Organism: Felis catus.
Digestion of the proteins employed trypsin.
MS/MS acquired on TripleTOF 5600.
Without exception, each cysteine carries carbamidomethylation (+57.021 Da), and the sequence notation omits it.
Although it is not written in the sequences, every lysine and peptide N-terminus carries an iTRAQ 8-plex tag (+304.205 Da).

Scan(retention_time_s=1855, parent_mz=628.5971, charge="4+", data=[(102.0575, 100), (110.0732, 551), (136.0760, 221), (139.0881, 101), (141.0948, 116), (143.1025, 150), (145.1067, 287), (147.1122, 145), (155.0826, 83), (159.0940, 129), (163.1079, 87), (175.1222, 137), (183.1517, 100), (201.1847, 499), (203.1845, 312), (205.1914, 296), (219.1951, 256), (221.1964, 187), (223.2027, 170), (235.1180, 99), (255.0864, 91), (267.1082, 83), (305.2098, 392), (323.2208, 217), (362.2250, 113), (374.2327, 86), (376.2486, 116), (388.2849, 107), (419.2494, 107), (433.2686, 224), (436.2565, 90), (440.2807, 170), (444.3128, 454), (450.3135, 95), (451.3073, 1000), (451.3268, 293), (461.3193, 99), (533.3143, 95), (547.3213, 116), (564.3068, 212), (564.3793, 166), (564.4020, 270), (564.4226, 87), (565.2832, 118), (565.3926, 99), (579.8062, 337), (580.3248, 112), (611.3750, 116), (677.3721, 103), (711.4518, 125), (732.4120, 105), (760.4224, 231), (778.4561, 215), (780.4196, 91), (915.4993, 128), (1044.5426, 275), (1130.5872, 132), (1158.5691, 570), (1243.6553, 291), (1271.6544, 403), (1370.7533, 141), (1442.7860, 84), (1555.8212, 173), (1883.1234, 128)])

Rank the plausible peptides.
GAMLTHENIVANSSAFLK
How sure: 99%

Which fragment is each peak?
110.07 imm(H)
305.21 cleaved tag
433.27 b2+
451.33 y1+
564.31 b3+
564.40 y2+
579.81 b8++
677.37 b10-NH3++
760.42 b5-H2O+
778.46 b5+
915.50 b6+
1044.54 b7+
1130.59 a8+
1158.57 b8+
1271.65 b9+
1370.75 b10+
1555.82 b12+

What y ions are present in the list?
y1 and y2.

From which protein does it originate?
Long-chain-fatty-acid--CoA ligase (ACSL5, A0ABI7W132), residues 323 to 340.

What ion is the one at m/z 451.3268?
The peak at m/z 451.3268 is y1+: the last residue (K), charge 1+.

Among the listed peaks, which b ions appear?
b2, b3, b5, b6, b7, b8, b9, b10 and b12.